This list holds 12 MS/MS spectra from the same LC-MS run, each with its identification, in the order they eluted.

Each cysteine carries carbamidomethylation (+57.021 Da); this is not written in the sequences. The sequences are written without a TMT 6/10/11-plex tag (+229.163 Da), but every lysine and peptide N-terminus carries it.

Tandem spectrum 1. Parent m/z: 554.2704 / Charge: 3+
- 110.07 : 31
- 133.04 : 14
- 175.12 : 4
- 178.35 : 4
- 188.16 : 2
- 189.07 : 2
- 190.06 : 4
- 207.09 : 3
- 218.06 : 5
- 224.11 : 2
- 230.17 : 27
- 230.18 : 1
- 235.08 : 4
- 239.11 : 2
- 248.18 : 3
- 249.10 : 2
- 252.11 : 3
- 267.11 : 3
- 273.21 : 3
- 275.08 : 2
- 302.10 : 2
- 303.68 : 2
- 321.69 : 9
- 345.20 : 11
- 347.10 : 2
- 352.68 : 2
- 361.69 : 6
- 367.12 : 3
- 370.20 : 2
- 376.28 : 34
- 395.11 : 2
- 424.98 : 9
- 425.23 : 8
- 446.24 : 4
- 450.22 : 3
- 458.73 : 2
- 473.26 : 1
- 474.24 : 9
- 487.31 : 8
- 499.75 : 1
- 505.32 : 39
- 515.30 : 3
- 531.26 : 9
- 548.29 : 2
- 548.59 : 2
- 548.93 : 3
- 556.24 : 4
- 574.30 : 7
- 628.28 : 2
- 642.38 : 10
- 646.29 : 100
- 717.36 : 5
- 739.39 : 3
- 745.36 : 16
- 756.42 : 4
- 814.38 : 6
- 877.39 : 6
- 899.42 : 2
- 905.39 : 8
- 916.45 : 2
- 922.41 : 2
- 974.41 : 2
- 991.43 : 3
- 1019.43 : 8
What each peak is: y1 376.28; y2 505.32; y3 642.38; y3^2+ 321.69; y4 756.42; y5 916.45; y5^2+ 458.73; b1 345.20; b2 474.24; b3 531.26; b4 646.29; b5 745.36; b6 905.39; b7 1019.43; y2-H2O 487.31; y4-NH3 739.39; y4-NH3^2+ 370.20; y5-NH3 899.42; y5-NH3^2+ 450.22; y6-NH3^2+ 499.75; b4-H2O 628.28; a2 446.24; a5 717.36; a6 877.39; a7 991.43; precursor-NH3^3+ 548.59; int NH-CO 224.11; int HE-CO 239.11; int HE-H2O 249.10; int NH 252.11; int HE 267.11; int CN 275.08; int EGD 302.10; Imm-H 110.07; Imm-C(cam) 133.04; tag ion 230.17; precursor-NH3^3+ iso1 548.93
Likeliest peptide: DEGDVCNHEK, near certain, 99%
Monoisotopic mass: 1659.7928 Da
Protein's organism: Homo sapiens

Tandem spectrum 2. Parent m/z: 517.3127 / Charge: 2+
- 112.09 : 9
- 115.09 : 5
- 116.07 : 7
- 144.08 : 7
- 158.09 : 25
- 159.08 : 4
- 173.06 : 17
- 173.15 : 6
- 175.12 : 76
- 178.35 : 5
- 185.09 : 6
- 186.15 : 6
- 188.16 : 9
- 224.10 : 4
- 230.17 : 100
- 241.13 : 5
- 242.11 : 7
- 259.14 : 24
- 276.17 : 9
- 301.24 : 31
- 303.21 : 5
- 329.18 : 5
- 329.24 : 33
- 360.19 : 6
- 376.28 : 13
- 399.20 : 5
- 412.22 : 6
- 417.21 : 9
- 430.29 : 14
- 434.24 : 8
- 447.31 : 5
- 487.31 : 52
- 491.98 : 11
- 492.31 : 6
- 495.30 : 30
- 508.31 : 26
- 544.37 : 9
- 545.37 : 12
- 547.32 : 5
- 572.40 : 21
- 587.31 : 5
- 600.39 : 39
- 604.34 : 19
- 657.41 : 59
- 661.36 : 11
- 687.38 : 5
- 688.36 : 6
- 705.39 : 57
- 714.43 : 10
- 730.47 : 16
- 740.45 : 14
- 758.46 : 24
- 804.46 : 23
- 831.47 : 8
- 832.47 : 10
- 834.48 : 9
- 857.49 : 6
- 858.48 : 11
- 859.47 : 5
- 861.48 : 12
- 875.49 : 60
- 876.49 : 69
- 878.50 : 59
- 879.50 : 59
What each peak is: y1 175.12; y2 276.17; y4 434.24; y5 547.32; y6 604.34; y7 705.39; b1 329.24; b2 430.29; b3 487.31; b4 600.39; b5 657.41; b6 758.46; y1-NH3 158.09; y2-NH3 259.14; y3-NH3 360.19; y4-NH3 417.21; y6-NH3 587.31; y7-H2O 687.38; y7-NH3 688.36; b6-H2O 740.45; a1 301.24; a4 572.40; a6 730.47; precursor-H2O^2+ 508.31; int TG 159.08; int TGLG 329.18; Imm-R-NH3 112.09; tag ion 230.17
Likeliest peptide: VTGLGTTR, near certain, 99%
Monoisotopic mass: 1032.6130 Da

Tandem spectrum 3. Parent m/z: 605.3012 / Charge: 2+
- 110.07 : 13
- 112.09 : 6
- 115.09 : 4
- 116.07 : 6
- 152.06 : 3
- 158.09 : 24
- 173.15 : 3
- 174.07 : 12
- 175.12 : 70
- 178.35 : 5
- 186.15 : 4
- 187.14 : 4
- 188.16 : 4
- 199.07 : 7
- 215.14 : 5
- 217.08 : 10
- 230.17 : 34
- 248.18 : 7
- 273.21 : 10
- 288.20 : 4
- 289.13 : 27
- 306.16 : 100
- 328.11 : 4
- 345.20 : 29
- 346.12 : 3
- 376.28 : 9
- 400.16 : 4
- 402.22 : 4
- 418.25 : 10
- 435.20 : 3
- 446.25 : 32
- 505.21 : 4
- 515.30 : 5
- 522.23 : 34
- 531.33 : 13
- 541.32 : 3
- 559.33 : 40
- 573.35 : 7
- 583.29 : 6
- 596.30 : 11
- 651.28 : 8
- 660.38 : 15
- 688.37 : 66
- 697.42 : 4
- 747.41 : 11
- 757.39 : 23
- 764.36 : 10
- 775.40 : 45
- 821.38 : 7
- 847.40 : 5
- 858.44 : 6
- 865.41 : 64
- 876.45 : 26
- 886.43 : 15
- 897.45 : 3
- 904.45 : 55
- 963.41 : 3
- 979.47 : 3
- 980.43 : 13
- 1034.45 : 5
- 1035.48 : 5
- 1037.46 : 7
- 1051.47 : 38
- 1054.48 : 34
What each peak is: y1 175.12; y2 306.16; y3 435.20; y4 522.23; y5 651.28; y6 764.36; y7 865.41; b1 345.20; b2 446.25; b3 559.33; b4 688.37; b5 775.40; b6 904.45; b7 1035.48; y1-NH3 158.09; y2-NH3 289.13; y4-NH3 505.21; y7-H2O 847.40; b3-H2O 541.32; b5-H2O 757.39; b6-H2O 886.43; a2 418.25; a3 531.33; a4 660.38; a5 747.41; a6 876.45; precursor-H2O^2+ 596.30; int TL-CO 187.14; int ES-H2O 199.07; int TL 215.14; int ES 217.08; int ESE-H2O 328.11; int ESE 346.12; Imm-R-NH3 112.09; tag ion 230.17
Likeliest peptide: DTLESEMR, near certain, 99%
Monoisotopic mass: 1208.5910 Da
Protein's organism: Homo sapiens

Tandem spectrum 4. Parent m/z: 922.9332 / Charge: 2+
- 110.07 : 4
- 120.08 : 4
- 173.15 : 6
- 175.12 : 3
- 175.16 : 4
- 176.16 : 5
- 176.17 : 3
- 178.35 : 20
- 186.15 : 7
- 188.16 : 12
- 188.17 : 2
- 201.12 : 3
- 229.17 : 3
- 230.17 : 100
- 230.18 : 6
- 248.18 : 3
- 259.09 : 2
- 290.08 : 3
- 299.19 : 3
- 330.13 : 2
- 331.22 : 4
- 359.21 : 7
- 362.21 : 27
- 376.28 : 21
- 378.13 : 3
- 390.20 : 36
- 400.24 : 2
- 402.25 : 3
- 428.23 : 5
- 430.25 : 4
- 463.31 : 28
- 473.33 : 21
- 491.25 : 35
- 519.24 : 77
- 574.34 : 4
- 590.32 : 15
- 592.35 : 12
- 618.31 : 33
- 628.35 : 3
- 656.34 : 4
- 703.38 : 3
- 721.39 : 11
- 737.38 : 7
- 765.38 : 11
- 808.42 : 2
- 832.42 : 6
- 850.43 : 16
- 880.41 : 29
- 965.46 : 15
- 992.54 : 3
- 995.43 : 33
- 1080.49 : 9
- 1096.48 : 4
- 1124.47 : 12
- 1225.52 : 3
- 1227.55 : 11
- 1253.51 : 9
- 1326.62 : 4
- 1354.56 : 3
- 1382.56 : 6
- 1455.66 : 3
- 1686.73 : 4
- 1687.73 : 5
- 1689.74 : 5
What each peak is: y1 376.28; y2 463.31; y3 592.35; y4 721.39; y5 850.43; y6 965.46; y7 1080.49; y8 1227.55; y9 1326.62; y10 1455.66; b1 390.20; b2 519.24; b3 618.31; b4 765.38; b5 880.41; b6 995.43; b7 1124.47; b8 1253.51; b9 1382.56; y3-H2O 574.34; y4-H2O 703.38; y5-H2O 832.42; a1 362.21; a2 491.25; a3 590.32; a4 737.38; a7 1096.48; a8 1225.52; a9 1354.56; int EE 259.09; int FDD 378.13; Imm-F 120.08; tag ion 230.17
Likeliest peptide: CEVFDDEEESK, near certain, 99%
Monoisotopic mass: 1843.8552 Da

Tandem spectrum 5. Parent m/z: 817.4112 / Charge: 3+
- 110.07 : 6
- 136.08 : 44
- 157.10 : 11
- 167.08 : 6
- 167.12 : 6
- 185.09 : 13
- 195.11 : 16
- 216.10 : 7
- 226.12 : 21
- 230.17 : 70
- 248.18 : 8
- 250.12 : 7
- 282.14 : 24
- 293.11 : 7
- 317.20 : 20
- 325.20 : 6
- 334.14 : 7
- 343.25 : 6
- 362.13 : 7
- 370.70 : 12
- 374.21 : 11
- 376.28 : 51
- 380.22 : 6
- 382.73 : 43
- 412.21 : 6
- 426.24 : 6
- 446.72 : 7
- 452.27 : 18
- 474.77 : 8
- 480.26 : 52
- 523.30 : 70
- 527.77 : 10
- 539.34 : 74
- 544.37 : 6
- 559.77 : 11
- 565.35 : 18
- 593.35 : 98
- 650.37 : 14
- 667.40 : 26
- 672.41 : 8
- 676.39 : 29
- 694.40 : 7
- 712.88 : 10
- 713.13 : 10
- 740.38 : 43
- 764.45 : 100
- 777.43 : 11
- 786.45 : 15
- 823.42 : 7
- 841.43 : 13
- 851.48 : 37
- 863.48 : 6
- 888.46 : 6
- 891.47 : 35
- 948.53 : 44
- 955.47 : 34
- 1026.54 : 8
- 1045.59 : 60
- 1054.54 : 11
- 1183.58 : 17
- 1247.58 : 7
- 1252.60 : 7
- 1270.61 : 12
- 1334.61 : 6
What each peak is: y1 376.28; y2 539.34; y3 667.40; y4 764.45; y4^2+ 382.73; y5 851.48; y5^2+ 426.24; y6 948.53; y6^2+ 474.77; y7 1045.59; y7^2+ 523.30; b1 317.20; b2 480.26; b3 593.35; b4 740.38; b5 841.43; b6 955.47; b8 1247.58; b9 1334.61; y3-NH3 650.37; y4-NH3^2+ 374.21; b4-CH4SO 676.39; b5-CH4SO 777.43; b5-H2O 823.42; b6-CH4SO 891.47; b7-CH4SO 1054.54; b8-CH4SO 1183.58; b9-CH4SO 1270.61; a2 452.27; a3 565.35; int PS-CO 157.10; int PS-H2O 167.08; int PP-CO 167.12; int PS 185.09; int PP 195.11; int TN 216.10; int PQ 226.12; int PPS 282.14; int YE 293.11; Imm-Y 136.08; tag ion 230.17
Likeliest peptide: SYLM[+15.9949]TNYESAPPSPQYK, near certain, 99%
Monoisotopic mass: 2449.2241 Da

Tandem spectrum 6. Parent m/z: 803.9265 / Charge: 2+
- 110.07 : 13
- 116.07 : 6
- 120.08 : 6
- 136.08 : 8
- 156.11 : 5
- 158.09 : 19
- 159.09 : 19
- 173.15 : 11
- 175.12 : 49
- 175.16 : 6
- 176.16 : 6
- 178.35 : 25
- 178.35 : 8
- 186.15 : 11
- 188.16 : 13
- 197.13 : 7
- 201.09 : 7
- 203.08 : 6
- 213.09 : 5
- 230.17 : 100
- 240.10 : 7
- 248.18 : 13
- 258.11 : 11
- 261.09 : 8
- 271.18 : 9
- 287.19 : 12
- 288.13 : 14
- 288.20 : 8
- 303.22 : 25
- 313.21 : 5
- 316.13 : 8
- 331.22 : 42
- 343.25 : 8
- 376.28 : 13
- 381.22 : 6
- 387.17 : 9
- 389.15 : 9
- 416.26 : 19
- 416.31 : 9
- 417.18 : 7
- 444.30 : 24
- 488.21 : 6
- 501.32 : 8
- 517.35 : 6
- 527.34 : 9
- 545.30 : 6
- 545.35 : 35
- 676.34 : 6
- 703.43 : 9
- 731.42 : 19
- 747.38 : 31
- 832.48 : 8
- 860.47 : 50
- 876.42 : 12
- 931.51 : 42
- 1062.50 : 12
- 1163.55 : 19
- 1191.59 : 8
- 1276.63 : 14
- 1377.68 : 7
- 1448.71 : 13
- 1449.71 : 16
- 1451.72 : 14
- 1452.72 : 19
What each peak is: y1 175.12; y2 288.20; y3 416.26; y4 545.30; y5 676.34; y6 747.38; y7 876.42; y8 1062.50; y9 1163.55; y10 1276.63; b1 331.22; b2 444.30; b3 545.35; b4 731.42; b5 860.47; b6 931.51; b8 1191.59; y1-NH3 158.09; y2-NH3 271.18; b3-H2O 527.34; a1 303.22; a2 416.31; a3 517.35; a4 703.43; a5 832.48; int EA 201.09; int AM 203.08; int EQ-H2O 240.10; int EQ 258.11; int ME 261.09; int TW 288.13; int WE 316.13; int WEA 387.17; int MEQ 389.15; int TWE 417.18; int TWEA 488.21; Imm-W 159.09; tag ion 230.17
Likeliest peptide: TLTWEAMEQIR, near certain, 99%
Monoisotopic mass: 1605.8388 Da

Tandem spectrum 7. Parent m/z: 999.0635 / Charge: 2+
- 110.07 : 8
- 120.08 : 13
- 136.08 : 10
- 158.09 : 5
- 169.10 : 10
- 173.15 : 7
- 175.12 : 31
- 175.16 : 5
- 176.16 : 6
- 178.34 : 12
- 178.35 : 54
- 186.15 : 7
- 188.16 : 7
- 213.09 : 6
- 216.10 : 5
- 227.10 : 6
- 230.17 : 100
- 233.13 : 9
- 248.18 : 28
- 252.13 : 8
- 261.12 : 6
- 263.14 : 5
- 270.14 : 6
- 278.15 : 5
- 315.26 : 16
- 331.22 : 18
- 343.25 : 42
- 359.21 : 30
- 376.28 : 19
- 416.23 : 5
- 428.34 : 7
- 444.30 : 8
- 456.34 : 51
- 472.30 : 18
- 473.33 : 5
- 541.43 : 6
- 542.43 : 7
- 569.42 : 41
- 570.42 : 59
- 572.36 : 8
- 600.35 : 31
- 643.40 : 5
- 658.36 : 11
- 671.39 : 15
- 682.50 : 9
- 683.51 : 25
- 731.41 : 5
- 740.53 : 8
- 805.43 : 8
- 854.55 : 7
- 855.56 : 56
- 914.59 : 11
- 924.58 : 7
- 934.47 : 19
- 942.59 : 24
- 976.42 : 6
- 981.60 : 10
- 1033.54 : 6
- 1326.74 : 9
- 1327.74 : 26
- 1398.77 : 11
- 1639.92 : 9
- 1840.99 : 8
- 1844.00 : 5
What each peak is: y1 175.12; y13 1326.74; b1 359.21; b2 472.30; b3 600.35; b4 671.39; y1-NH3 158.09; a1 331.22; a2 444.30; a3 572.36; a4 643.40; tag ion 230.17
Likeliest peptide: ELQAPATVQSLGLLGDR, very likely, 90%
Monoisotopic mass: 1996.1156 Da
Protein's organism: Homo sapiens

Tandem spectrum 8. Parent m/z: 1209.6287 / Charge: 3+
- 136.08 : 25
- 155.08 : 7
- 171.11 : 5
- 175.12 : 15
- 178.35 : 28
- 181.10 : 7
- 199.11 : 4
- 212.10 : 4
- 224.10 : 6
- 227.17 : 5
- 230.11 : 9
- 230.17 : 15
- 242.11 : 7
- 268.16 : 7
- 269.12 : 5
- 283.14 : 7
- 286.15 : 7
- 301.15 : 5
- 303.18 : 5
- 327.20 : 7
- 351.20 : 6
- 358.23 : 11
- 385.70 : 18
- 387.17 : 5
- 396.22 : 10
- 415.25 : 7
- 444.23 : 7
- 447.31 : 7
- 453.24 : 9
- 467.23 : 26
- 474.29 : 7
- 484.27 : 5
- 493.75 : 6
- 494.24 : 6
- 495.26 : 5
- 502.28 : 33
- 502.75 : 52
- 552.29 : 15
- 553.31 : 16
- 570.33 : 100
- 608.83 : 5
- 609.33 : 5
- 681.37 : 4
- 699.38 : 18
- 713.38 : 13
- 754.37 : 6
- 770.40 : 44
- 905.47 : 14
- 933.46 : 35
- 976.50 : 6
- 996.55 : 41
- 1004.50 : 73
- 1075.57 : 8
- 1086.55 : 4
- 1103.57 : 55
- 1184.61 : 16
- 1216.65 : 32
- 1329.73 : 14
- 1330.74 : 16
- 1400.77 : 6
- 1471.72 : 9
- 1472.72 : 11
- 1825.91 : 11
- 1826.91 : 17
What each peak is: y1 175.12; y2 303.18; y5 570.33; y6 699.38; y9 996.55; y11 1184.61; y14 1471.72; y18 1825.91; b1 358.23; b2 415.25; b3 502.28; b5 713.38; b6 770.40; b7 933.46; b8 1004.50; b9 1103.57; b10 1216.65; b11 1329.73; b12 1400.77; y2-NH3 286.15; y5-NH3 553.31; y6-H2O 681.37; b3-H2O 484.27; b9-NH3 1086.55; a3 474.29; a7 905.47; a8 976.50; a9 1075.57; int PG 155.08; int AV 171.11; int TP-H2O 181.10; int TP 199.11; int PN 212.10; int GSP-H2O 224.10; int LL 227.17; int TQ 230.11; int GSP 242.11; int PGL 268.16; int PNG 269.12; int ATQ-H2O 283.14; int ATQ 301.15; int GMPT 387.17; int PGLQ 396.22; Imm-Y 136.08; tag ion 230.17; b11 iso1 1330.74; y14 iso1 1472.72; y18 iso1 1826.91
Likeliest peptide: QGSPNGYAVLLATQATPSGLGTEGMPTVEPGLQR, near certain, 99%
Monoisotopic mass: 3625.8613 Da
Protein's organism: Homo sapiens

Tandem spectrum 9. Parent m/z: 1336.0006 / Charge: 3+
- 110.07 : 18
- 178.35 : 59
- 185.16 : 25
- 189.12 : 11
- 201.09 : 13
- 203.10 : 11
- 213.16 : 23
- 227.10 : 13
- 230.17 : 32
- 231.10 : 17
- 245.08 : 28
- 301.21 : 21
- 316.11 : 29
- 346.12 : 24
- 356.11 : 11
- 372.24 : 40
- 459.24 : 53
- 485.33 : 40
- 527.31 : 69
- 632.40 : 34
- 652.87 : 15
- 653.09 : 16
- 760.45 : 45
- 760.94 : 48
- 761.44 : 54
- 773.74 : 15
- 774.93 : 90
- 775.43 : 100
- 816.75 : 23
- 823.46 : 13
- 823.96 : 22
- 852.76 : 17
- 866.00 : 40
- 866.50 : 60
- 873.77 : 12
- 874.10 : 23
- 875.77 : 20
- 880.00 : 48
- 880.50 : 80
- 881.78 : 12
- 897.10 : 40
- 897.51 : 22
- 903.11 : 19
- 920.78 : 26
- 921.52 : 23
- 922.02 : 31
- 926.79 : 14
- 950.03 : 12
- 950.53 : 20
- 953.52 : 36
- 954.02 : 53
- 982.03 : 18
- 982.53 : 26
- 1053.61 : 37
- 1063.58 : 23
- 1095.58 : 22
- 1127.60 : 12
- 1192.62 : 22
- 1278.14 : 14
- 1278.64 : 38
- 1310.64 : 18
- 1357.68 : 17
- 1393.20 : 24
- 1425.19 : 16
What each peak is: y2 189.12; b1 301.21; b2 372.24; b3 485.33; b4 632.40; b5 760.45; b6 897.51; b7 1053.61; b7^2+ 527.31; b10^2+ 652.87; b12^2+ 774.93; b13^2+ 823.46; b14^2+ 880.00; b15^2+ 953.52; b16^2+ 982.03; int EEG 316.11; int TED 346.12; Imm-H 110.07; tag ion 230.17; b12^2+ iso1 775.43; b13^2+ iso1 823.96; b14^2+ iso1 880.50; b15^2+ iso1 954.02; b16^2+ iso1 982.53
Likeliest peptide: AALFQHRPPGPFPIM[+15.9949]GPEEEGDSAAITEDEAVLVLG, very likely, 90%
Monoisotopic mass: 4005.0033 Da
Protein's organism: Homo sapiens

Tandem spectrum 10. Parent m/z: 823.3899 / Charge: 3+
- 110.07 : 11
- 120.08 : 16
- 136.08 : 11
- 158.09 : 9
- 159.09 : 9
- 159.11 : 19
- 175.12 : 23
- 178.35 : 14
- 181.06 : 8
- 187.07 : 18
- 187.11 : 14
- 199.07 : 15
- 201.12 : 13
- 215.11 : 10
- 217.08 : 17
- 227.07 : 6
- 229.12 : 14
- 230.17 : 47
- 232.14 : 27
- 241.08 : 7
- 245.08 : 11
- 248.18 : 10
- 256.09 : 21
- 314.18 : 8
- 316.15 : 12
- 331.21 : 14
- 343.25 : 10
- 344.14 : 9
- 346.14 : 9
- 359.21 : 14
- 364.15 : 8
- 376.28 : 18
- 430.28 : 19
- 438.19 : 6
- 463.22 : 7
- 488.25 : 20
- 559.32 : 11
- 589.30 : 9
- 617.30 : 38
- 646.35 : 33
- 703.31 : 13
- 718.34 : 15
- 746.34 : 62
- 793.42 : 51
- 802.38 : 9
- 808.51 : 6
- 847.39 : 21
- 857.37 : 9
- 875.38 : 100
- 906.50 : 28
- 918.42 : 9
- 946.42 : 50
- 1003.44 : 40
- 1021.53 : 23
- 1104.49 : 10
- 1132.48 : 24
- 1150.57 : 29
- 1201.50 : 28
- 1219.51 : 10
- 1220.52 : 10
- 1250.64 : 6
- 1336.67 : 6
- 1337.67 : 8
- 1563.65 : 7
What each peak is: y1 175.12; y2 232.14; y3 331.21; y4 430.28; y5 559.32; y6 646.35; y7 793.42; y8 906.50; y9 1021.53; y10 1150.57; y12 1336.67; b1 359.21; b2 488.25; b3 617.30; b4 746.34; b5 875.38; b6 946.42; b7 1003.44; b8 1132.48; b9 1219.51; y1-NH3 158.09; y2-NH3 215.11; y3-NH3 314.18; b5-H2O 857.37; b9-H2O 1201.50; a3 589.30; a4 718.34; a5 847.39; a6 918.42; a8 1104.49; int SV-CO 159.11; int GE 187.07; int SV 187.11; int ES-H2O 199.07; int VE-CO 201.12; int ES 217.08; int ED-H2O 227.07; int VE 229.12; int ED 245.08; int ESV 316.15; int VED 344.14; int FSE-H2O 346.14; int FSE 364.15; int DIFS 463.22; Imm-F 120.08; tag ion 230.17; b9 iso1 1220.52; y12 iso1 1337.67
Likeliest peptide: EEEEEAGESVEDIFSEVVGR, near certain, 99%
Monoisotopic mass: 2467.1441 Da
Protein's organism: Homo sapiens

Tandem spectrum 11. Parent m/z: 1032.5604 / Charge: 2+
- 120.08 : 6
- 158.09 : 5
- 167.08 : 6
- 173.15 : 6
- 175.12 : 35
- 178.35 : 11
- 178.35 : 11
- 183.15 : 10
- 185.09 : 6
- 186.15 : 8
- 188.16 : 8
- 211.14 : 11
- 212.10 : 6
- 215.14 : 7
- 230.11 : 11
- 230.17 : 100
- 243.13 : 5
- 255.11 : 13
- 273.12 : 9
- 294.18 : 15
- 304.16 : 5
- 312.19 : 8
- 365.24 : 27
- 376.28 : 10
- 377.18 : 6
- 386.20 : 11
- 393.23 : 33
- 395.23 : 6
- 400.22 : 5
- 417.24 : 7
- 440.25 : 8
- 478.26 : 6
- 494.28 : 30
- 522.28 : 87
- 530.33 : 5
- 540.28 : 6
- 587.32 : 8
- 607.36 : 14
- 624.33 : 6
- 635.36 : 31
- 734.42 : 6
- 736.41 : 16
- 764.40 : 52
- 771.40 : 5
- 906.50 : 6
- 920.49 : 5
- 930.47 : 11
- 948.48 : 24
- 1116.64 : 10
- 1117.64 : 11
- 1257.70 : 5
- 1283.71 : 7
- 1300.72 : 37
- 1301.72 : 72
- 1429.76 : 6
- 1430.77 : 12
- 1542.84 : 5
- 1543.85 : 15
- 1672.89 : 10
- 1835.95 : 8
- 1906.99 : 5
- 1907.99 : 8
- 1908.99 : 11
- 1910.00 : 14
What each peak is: y1 175.12; y2 304.16; y3 417.24; y4 530.33; y7 906.50; y9 1116.64; y11 1300.72; y12 1429.76; y13 1542.84; b1 393.23; b2 522.28; b3 635.36; b4 764.40; b6 948.48; y1-NH3 158.09; y3-NH3 400.22; y11-NH3 1283.71; b6-H2O 930.47; a1 365.24; a2 494.28; a3 607.36; a4 736.41; a6 920.49; int PS-H2O 167.08; int PL-CO 183.15; int PS 185.09; int PL 211.14; int TQ-H2O 212.10; int LT 215.14; int TQ 230.11; int EL 243.13; int PLT-H2O 294.18; int PLT 312.19; int TQF 377.18; int PSPL 395.23; int PLTQ 440.25; int PLTQF 587.32; int PSPLTQ 624.33; Imm-F 120.08; tag ion 230.17; y9 iso1 1117.64
Likeliest peptide: YELEPSPLTQFILER, near certain, 99%
Monoisotopic mass: 2063.1142 Da

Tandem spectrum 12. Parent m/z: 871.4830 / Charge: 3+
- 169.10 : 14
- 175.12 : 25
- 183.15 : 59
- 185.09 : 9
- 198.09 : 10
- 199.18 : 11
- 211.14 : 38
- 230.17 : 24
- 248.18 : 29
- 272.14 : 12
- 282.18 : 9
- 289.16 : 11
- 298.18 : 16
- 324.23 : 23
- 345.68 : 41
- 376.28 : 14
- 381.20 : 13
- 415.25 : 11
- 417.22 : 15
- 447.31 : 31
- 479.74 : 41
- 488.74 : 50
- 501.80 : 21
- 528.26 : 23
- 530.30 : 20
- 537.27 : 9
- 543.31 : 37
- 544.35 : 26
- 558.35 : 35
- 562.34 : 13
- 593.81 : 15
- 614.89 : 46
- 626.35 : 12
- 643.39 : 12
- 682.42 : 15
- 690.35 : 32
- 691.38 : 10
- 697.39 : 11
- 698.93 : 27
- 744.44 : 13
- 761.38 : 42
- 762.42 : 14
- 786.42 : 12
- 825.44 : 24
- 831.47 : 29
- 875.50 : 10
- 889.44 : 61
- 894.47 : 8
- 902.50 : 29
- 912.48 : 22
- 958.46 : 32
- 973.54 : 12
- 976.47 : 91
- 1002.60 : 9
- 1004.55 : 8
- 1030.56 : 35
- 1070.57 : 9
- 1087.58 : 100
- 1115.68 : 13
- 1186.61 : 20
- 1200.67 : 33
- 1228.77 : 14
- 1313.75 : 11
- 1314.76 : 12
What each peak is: y1 175.12; y2 289.16; y3 417.22; y4 530.30; y5 643.39; y6 744.44; y7 831.47; y8 902.50; y9 973.54; y10 1030.56; y11 1087.58; y12 1200.67; y13 1313.75; b2 415.25; b3 543.31; b4 690.35; b5 761.38; b6 889.44; b7 976.47; b9 1186.61; y2-NH3 272.14; y11-NH3 1070.57; b4-CH4SO 626.35; b5-CH4SO 697.39; b6-CH4SO 825.44; b7-CH4SO 912.48; b7-H2O 958.46; int PI-CO 183.15; int SP 185.09; int PI 211.14; int SPI 298.18; int PIL 324.23; tag ion 230.17; y13 iso1 1314.76
Likeliest peptide: NAQM[+15.9949]AQSPILLLGGAASTLLQNR, near certain, 99%
Monoisotopic mass: 2611.4319 Da
Protein's organism: Homo sapiens

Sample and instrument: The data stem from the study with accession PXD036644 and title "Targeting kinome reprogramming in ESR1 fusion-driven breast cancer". Species listed for the study: Homo sapiens and Mus musculus. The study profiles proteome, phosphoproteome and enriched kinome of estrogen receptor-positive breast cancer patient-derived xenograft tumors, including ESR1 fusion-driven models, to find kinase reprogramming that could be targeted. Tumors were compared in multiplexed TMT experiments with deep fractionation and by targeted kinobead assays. Recorded for this sample: material: patient-derived xenograft tumor; clinical group: ER-positive breast cancer; fraction: 04. Proteins were subjected to digestion with trypsin. MS2 spectra: HCD, acquired on LTQ Orbitrap.